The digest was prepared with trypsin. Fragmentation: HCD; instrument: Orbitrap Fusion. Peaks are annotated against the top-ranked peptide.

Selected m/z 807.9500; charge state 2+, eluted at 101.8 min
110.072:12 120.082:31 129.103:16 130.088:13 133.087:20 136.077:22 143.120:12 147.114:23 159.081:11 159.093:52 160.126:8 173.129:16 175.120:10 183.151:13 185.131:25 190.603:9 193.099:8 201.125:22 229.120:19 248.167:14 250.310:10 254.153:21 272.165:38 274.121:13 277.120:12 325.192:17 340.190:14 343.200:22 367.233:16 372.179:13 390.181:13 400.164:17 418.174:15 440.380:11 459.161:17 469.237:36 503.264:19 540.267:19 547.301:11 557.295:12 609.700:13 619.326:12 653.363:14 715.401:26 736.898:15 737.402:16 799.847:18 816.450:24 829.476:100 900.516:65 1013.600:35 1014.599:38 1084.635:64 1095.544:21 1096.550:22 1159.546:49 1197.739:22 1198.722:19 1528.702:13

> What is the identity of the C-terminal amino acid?
The residue is lysine (K).

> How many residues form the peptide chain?
A total of 15 residues.

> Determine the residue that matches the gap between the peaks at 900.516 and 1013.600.
A gap of 113.084 fits leucine or isoleucine (L/I), residue mass 113.084.

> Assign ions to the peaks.
- 147.11: y1
- 248.17: y2
- 619.33: y5
- 829.48: y7
- 900.52: y8
- 1013.60: y9
- 1084.64: y10
- 418.17: b4
- 129.10: y1-H2O
- 130.09: y1-NH3
- 715.40: y6-NH3
- 400.16: b4-H2O
- 390.18: a4
- 340.19: int(PIE)
- 372.18: int(IEE)
- 469.24: int(PIEE)
- 159.09: imm(W)
- 1014.60: y9 M+1

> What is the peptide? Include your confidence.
{"GSSWLALAPIEEITK": "99%"}

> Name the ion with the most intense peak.
m/z 829.476 is identified as y7, representing the last 7 residues (PIEEITK), charge 1+.

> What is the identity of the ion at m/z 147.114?
Assignment for m/z 147.114: y1, i.e. the last residue (K), charge 1+.

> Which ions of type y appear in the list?
y1, y2, y5, y7, y8, y9 and y10.

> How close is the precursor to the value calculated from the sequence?
Calc. m/z 807.9405, error +11.7 ppm.